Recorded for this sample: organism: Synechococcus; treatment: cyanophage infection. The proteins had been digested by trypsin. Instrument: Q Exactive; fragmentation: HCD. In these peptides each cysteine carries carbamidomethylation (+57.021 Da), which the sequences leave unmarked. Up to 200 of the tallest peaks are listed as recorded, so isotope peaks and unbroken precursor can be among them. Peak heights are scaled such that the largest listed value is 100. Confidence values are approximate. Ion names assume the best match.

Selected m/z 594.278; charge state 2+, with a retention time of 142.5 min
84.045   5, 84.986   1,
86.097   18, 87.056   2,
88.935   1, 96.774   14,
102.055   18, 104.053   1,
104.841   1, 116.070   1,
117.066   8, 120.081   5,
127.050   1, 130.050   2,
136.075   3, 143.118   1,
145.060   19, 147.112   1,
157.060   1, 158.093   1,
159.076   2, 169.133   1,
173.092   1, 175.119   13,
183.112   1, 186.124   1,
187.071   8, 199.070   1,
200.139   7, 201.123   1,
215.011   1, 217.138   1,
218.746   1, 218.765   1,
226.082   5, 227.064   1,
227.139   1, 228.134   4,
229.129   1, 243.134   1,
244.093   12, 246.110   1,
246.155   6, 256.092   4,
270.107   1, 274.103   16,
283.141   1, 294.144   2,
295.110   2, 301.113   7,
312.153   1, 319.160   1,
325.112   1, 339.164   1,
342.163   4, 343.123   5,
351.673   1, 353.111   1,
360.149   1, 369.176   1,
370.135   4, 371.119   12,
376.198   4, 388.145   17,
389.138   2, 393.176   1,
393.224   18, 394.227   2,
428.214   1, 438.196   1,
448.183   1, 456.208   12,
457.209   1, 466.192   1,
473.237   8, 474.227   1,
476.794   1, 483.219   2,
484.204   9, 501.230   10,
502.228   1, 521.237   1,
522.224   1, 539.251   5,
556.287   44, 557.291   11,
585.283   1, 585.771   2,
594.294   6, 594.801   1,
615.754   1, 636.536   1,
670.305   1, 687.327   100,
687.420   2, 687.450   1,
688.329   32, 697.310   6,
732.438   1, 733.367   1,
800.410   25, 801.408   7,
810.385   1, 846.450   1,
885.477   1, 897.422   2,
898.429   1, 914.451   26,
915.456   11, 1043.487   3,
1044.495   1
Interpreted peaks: 175.119 is y1 +R, 246.155 is y2 +A, 393.224 is y3 +F, 556.287 is y4 +Y, 687.327 is y5 +M, 800.410 is y6 +I, 914.451 is y7 +N, 1043.487 is y8 +E, 145.060 is b2 +SG, 274.103 is b3 +E, 388.145 is b4 +N, 501.230 is b5 +I, 158.093 is y1-NH3, 229.129 is y2-NH3, 376.198 is y3-NH3, 670.305 is y5-NH3, 897.422 is y7-NH3, 127.050 is b2-H2O, 256.092 is b3-H2O, 370.135 is b4-H2O, 371.119 is b4-NH3, 483.219 is b5-H2O, 484.204 is b5-NH3, 117.066 is a2, 246.110 is a3, 360.149 is a4, 473.237 is a5, 159.076 is int. GE-CO, 187.071 is int. GE, 200.139 is int. NI-CO, 226.082 is int. EN-H2O, 228.134 is int. NI, 244.093 is int. EN, 295.110 is int. MY, 301.113 is int. GEN, 84.045 is E-H2O immonium, 86.097 is L/I immonium, 87.056 is N immonium, 102.055 is E immonium, 104.053 is M immonium, 120.081 is F immonium, 136.075 is Y immonium, 394.227 is y3 isotope, 502.228 is b5 isotope, 557.291 is y4 isotope, 688.329 is y5 isotope, 801.408 is y6 isotope, 898.429 is y7-NH3 isotope, 915.456 is y7 isotope, 1044.495 is y8 isotope
Best candidate: SGENIMYFAR - almost certain, 99%
PTMs: none
Elemental formula: C52H78N14O16S
Theoretical neutral mass: 1186.5441 Da
Explained intensity: 83%
Bonds covered: 8 of 9
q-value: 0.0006
Measured neutral mass: 1186.541 Da
Specificity: one end was not made by the enzyme
Order not shown by the fragments: S1-G2